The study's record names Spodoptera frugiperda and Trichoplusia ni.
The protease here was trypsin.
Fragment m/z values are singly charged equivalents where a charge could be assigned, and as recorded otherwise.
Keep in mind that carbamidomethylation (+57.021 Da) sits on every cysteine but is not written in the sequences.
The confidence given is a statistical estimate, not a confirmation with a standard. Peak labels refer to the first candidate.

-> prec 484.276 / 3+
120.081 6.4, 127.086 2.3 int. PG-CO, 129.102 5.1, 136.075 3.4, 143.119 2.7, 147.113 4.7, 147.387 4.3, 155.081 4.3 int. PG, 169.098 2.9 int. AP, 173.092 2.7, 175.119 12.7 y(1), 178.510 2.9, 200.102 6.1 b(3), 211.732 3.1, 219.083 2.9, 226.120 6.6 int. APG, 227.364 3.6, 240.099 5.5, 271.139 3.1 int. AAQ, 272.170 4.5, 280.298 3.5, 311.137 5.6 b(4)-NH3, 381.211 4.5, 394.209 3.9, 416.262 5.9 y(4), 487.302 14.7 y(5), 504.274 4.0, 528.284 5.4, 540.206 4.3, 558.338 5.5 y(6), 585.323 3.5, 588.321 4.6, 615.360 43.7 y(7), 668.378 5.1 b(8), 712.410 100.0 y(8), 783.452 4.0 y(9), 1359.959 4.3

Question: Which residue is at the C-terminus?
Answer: Arginine [R].

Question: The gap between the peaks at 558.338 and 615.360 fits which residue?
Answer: gap=57.022; residue=glycine (G); residue mass=57.021

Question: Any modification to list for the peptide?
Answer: No modification to report.

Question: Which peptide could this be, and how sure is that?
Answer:
  GAAQAGLVAPGAAAAVR, 0.99